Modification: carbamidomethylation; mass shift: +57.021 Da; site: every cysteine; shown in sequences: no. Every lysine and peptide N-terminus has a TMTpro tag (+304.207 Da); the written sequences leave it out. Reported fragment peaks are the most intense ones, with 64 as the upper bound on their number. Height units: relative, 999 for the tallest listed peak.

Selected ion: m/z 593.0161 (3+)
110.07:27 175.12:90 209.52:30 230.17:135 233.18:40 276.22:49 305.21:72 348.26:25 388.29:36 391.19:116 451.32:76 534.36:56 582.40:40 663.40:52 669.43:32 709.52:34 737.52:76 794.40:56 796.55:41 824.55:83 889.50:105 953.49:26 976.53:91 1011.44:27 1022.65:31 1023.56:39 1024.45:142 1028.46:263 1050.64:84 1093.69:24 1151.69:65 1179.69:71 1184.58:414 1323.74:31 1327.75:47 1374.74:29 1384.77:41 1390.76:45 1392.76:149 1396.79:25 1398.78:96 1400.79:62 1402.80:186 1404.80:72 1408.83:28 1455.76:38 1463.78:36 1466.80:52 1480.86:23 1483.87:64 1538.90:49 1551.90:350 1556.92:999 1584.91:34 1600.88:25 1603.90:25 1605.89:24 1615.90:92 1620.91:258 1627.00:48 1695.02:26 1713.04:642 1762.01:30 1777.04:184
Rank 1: KSPEEM(ox)K
Confidence: very likely
Formula: C59[13C]21H136N12[15N]6O23S
Calculated monoisotopic mass: 1776.0273 Da
Precursor mass error: -0.5 ppm
Matched intensity: 18%
Cleavages seen: 5 of 6
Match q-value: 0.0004
Source protein: E3 ubiquitin-protein ligase HUWE1 (HUWE1, A0A9F5J1J0)
Residues: 4115-4121
Measured neutral mass: 1776.026 Da
Annotation:
  451.32 y1
  953.49 y5
  737.52 b1
  824.55 b2
  1050.64 b4
  1179.69 b5
  534.36 y2-CH4SO
  663.40 y3-CH4SO
  889.50 y5-CH4SO
  976.53 y6-CH4SO
  709.52 a1
  796.55 a2
  1022.65 a4
  1151.69 a5
  1777.04 precursor
  305.21 cleaved tag

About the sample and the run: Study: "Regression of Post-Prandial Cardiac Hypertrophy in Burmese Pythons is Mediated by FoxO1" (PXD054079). Source species: Python bivittatus. The sample: material: heart ventricle tissue; mixed: pooled feeding timepoints (TMT multiplex). Digestion of the proteins employed trypsin. Source instrument: Q Exactive HF-X. Multiply charged fragments may be listed at their singly charged m/z, since the data were charge-deconvoluted.